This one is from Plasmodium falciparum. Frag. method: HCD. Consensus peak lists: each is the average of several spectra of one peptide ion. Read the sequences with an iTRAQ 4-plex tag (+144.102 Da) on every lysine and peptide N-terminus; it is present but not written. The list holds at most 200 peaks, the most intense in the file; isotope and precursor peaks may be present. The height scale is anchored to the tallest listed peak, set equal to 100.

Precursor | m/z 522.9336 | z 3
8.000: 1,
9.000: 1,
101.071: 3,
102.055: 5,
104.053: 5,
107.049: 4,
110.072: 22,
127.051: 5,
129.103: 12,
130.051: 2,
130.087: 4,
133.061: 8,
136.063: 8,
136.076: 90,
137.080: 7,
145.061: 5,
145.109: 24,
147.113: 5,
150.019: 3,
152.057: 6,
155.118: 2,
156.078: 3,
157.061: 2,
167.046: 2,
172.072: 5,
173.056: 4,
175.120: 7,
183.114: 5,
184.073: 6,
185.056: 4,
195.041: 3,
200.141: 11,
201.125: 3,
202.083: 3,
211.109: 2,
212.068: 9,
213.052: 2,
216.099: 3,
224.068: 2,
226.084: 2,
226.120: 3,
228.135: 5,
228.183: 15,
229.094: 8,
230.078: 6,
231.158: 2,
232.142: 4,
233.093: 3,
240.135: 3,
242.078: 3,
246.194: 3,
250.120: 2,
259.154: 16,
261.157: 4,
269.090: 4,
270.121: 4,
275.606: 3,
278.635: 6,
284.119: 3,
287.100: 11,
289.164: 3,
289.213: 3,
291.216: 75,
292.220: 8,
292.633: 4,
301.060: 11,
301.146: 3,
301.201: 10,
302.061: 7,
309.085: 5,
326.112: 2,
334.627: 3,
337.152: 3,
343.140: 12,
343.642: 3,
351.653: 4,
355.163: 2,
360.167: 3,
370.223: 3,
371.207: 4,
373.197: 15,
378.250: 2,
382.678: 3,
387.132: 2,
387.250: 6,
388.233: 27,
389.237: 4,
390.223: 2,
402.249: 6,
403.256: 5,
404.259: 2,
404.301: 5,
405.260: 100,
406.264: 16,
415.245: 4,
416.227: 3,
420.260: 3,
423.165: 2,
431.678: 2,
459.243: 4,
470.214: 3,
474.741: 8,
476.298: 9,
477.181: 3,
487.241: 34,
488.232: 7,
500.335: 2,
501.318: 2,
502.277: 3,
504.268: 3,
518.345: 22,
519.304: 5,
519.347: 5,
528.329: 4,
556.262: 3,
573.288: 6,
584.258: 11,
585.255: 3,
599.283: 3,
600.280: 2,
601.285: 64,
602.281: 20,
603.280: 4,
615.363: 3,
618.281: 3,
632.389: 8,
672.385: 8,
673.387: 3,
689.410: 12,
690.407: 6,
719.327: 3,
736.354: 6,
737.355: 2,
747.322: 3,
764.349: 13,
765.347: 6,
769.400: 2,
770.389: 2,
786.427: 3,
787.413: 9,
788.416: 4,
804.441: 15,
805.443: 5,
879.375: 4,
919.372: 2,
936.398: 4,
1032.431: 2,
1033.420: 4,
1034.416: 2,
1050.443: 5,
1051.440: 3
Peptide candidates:
* NNNNYNGNINK, probability 99%
Molecular formula: C59[13C]6H103N21[15N]2O22; Calculated mass: 1565.7790 Da; Intensity explained: 59%; Order taken from the database: none
Assigned peaks: [(291.22, "y1 +K"), (405.26, "y2 +N"), (518.35, "y3 +I"), (632.39, "y4 +N"), (689.41, "y5 +G"), (259.15, "b1 +N"), (373.20, "b2 +N"), (487.24, "b3 +N"), (601.29, "b4 +N"), (764.35, "b5 +Y"), (387.25, "y2-H2O"), (388.23, "y2-NH3"), (500.34, "y3-H2O"), (501.32, "y3-NH3"), (615.36, "y4-NH3"), (672.39, "y5-NH3"), (786.43, "y6-NH3"), (470.21, "b3-NH3"), (584.26, "b4-NH3"), (747.32, "b5-NH3"), (1032.43, "b8-NH3"), (231.16, "a1"), (459.24, "a3"), (573.29, "a4"), (736.35, "a5"), (172.07, "int(NG)"), (200.14, "int(NI-CO)"), (228.14, "int(NI)"), (229.09, "int(NN)"), (343.14, "int(NNN)"), (136.08, "immonium Y"), (145.11, "tag ion"), (137.08, "immonium Y 13C"), (292.22, "y1 13C"), (389.24, "y2-NH3 13C"), (406.26, "y2 13C"), (519.35, "y3 13C"), (585.26, "b4-NH3 13C"), (602.28, "b4 13C"), (603.28, "b4 13C2"), (673.39, "y5-NH3 13C"), (690.41, "y5 13C"), (737.36, "a5 13C"), (765.35, "b5 13C")]